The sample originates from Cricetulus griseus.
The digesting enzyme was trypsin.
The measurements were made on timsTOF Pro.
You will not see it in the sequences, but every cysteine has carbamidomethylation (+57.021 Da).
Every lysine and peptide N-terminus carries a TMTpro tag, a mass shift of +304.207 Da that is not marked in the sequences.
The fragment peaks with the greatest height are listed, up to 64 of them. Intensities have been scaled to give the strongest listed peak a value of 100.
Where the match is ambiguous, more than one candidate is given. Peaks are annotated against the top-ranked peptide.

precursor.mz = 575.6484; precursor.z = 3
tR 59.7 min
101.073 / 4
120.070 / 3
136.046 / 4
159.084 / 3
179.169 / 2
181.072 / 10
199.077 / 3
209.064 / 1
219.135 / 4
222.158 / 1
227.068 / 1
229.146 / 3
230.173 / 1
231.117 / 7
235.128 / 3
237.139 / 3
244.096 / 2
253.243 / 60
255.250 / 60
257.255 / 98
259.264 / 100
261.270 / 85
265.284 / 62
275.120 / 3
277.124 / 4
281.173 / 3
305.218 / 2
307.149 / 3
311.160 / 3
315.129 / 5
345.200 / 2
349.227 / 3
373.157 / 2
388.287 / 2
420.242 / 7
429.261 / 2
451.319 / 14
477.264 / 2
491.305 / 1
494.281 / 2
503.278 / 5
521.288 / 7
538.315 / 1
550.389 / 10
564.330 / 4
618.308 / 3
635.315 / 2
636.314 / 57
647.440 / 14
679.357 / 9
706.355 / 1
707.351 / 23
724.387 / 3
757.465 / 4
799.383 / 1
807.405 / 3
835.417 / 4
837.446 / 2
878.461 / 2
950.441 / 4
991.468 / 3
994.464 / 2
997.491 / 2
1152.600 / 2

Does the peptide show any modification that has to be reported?
None to report.

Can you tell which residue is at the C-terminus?
K, lysine.

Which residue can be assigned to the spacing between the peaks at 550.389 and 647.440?
A gap of 97.051 fits proline (P), residue mass 97.053.

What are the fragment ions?
451.319: y1
550.389: y2
647.440: y3
420.242: b1
521.288: b2
636.314: b3
707.351: b4
835.417: b5
950.441: b6
503.278: b2-H2O
618.308: b3-H2O
679.357: a4

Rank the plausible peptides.
DTDAQDQPVK
Est. probability: 0.99
Competing matches: none close

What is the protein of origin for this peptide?
Glycylpeptide N-tetradecanoyltransferase (Nmt1, A0A8C2MNF6), residues 70 to 79; number of other genes with the same peptide: 1.

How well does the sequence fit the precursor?
The computed m/z is 575.6485; the error is therefore -0.2 ppm.

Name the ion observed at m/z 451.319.
m/z 451.319 is identified as y1, representing the last residue (K), charge 1+.